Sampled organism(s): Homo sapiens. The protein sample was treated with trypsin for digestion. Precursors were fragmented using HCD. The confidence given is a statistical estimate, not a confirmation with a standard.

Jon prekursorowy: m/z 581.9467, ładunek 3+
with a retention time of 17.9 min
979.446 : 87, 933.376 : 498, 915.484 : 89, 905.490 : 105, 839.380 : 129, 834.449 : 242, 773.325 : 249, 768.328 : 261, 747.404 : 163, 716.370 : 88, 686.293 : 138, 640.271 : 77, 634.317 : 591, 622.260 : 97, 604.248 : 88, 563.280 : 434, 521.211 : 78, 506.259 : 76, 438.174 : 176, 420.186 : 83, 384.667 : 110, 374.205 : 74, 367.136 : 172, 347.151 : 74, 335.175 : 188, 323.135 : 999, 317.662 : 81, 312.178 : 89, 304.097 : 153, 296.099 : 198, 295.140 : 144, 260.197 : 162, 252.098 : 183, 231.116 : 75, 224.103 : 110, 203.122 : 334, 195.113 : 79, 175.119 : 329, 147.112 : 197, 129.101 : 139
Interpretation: (+43.01)-DHAATTAGAASLAGGHHR - near certain
Chemical formula: C70H110N28O25
Calculated mass: 1742.8197 Da
Share of listed intensity explained: 41%
Backbone bonds with an ion: 12 of 17
Protein's organism: Homo sapiens
Precursor neutral mass: 1742.818 Da
Fragment assignments: 175.119 -> y1 | 296.099 -> b2 | 312.178 -> y2 | 317.662 -> y6²⁺ | 347.151 -> b7-H2O²⁺ | 367.136 -> b3 | 374.205 -> y7²⁺ | 384.667 -> b8²⁺ | 420.186 -> b9²⁺ | 438.174 -> b4 | 506.259 -> y4 | 521.211 -> b5-H2O | 563.280 -> y5 | 622.260 -> b6-H2O | 634.317 -> y6 | 640.271 -> b6 | 747.404 -> y7 | 768.328 -> b8